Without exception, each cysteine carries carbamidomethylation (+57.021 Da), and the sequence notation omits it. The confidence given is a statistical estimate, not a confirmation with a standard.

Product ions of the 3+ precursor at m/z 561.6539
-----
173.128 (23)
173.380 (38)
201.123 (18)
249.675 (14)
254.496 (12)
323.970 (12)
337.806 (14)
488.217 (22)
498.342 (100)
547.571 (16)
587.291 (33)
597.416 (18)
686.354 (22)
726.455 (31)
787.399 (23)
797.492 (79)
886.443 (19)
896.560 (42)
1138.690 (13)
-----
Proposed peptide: VTPFDQVVAEVPLLR
Confidence in the match: 0.90
Elemental formula: C78H127N19O22; Calculated mass: 1681.9403 Da; Error: -0.3 ppm; Explained intensity: 71%; Bond coverage: 6 of 14; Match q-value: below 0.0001; Source protein: Uncharacterized protein (FEAC_09060, A0A0D8FYK4); Residues: 100-114; Order taken from the database: V1-T2, P3-V7, P12-R15
Interpreted peaks: a2 at 173.13, b2 at 201.12, y4++ at 249.68, int. PFDQ at 488.22, y4 at 498.34, y5 at 597.42, int. PFDQVV at 686.35, y6 at 726.46, b7 at 787.40, y7 at 797.49, y8 at 896.56

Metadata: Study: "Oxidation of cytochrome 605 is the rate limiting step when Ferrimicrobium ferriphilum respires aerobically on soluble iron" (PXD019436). Taxon: Ferrimicrobium acidiphilum DSM 19497. The proteins were cleaved with trypsin. The instrument was Orbitrap Fusion, and the fragmentation method was HCD.